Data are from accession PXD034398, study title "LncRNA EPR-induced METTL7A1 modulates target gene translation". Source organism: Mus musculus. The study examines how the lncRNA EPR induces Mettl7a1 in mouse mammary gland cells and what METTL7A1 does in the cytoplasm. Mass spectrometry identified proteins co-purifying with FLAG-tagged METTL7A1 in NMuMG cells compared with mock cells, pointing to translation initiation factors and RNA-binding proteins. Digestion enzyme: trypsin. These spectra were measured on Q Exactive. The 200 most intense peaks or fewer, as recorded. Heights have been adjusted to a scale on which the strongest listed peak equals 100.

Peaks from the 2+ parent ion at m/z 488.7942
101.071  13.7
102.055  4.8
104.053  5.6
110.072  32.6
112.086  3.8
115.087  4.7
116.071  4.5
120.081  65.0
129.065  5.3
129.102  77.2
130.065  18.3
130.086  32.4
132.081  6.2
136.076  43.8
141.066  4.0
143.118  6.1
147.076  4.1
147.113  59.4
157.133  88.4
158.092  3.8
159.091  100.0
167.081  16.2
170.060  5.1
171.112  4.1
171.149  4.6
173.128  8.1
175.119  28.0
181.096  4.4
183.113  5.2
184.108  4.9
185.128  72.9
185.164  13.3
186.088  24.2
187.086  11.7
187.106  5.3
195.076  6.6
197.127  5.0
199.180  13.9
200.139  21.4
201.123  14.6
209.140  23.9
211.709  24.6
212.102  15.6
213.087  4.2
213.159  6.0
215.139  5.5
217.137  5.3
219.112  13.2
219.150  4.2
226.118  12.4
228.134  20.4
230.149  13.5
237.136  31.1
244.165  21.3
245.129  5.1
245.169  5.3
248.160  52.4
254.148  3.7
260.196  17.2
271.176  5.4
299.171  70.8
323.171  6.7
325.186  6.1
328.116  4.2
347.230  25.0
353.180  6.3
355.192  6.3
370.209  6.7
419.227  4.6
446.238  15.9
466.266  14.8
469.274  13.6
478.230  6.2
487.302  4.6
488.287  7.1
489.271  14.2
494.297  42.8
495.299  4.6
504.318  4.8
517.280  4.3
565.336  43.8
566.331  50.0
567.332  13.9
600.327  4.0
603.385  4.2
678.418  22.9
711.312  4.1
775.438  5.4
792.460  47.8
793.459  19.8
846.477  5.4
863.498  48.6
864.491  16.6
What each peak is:
- y1 +K, 147.113
- y2 +T, 248.160
- y3 +V, 347.230
- y4 +F, 494.297
- y5 +A, 565.336
- y6 +L, 678.418
- y7 +N, 792.460
- y8 +A, 863.498
- b2 +IA, 185.128
- b3 +N, 299.171
- y1-H2O, 129.102
- y1-NH3, 130.086
- y2-H2O, 230.149
- y7-NH3, 775.438
- y8-NH3, 846.477
- b5-NH3, 466.266
- a2, 157.133
- a3, 271.176
- int AN-CO, 158.092
- int VT-CO, 173.128
- int VT-H2O, 183.113
- int AN, 186.088
- int NL-CO, 200.139
- int VT, 201.123
- int AF, 219.112
- int NL, 228.134
- int ANLA, 370.209
- int AFVT, 419.227
- int NLAF, 446.238
- imm. F, 120.081
- y4 13C, 495.299
- y7 13C, 793.459
Interpretation: IANLAFVTK (0.99)
Chemical formula: C46H77N11O12
Precursor error: -1.5 ppm
Intensity explained: 56%
Bond coverage: 8 of 8
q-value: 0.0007
Order not shown by the fragments: none